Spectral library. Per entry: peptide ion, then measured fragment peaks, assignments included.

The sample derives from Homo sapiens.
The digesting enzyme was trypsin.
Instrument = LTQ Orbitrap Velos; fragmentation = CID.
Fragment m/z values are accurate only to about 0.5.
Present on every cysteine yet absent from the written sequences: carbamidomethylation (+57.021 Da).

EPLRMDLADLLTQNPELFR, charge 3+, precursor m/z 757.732
550.6   14
563.9   10
577.8   28 "b10++"
607.1   17
611.5   10
625.3   12 "b11-H2O++"
634.4   20 "b11++"
661.3   100 "y5"
662.3   32 "y5 isotope"
667.0   12
675.8   15 "b12-H2O++"
676.5   10
724.4   16 "b6-H2O"
726.5   10
775.4   65 "y6"
776.3   20 "y6 isotope"
788.1   14
796.7   10
797.3   14
806.1   28 "b14++"
837.4   15 "b7-H2O"
838.4   10
886.3   10 "y7-NH3"
903.4   39 "y7"
904.5   18 "y7 isotope"
906.4   10
908.3   11 "b8-H2O"
912.4   11
975.7   16 "b17++"
1004.4   47 "y8"
1005.5   17 "y8 isotope"
1023.4   28 "y17++ or b9-H2O"
1040.3   10
1041.4   26 "b9"
1049.2   21 "b18++"
1099.5   10 "y9-H2O"
1117.5   10 "y9"
1136.5   14 "b10-H2O"
1154.5   21 "b10"
1267.5   9 "b11"
Estimated probability: 0.99